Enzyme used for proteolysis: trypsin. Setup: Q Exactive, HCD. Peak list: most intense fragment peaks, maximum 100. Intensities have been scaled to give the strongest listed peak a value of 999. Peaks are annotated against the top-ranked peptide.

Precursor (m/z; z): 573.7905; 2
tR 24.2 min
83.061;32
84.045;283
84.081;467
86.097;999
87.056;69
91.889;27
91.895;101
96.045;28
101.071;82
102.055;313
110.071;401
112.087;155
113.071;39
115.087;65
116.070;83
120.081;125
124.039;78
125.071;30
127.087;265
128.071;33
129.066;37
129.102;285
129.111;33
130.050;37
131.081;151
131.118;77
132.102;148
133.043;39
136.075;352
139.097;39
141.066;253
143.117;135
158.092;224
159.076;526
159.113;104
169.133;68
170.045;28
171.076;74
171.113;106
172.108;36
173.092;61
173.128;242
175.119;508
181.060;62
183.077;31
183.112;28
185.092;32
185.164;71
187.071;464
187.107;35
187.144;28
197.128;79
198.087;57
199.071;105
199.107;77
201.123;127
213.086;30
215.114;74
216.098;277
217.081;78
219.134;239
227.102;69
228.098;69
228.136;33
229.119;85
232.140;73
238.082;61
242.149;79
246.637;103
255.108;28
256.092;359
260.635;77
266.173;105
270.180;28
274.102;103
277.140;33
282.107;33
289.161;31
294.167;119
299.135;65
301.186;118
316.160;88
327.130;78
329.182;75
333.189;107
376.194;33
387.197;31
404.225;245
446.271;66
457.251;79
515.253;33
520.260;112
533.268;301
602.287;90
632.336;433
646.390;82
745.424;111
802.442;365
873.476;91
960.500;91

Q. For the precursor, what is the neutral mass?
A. Multiplying (m/z − 1.00728) by 2 gives a neutral mass of 1145.566 Da.

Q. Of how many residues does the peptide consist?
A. 12 residues.

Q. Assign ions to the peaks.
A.
y1 +R	175.119
y2 +G	232.140
y3 +T	333.189
y4 +A	404.225
y5 +Q(deam)	533.268
y6 +V	632.336
y7 +L	745.424
y8 +G	802.442
y9 +A	873.476
y10 +S	960.500
b2 +GE	187.071
b3 +S	274.102
y1-NH3	158.092
y2-NH3	215.114
y3-NH3	316.160
y4-NH3	387.197
b3-H2O	256.092
b4-H2O	327.130
a2	159.076
internal SAG-H2O	198.087
internal SAG	216.098
internal AGL	242.149
internal GLV	270.180
internal SAGL	329.182
imm E-H2O	84.045
imm L/I	86.097
imm E	102.055
imm R-NH3	112.087

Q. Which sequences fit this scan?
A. GESAGLVQ(deam)ATGR, probability 99%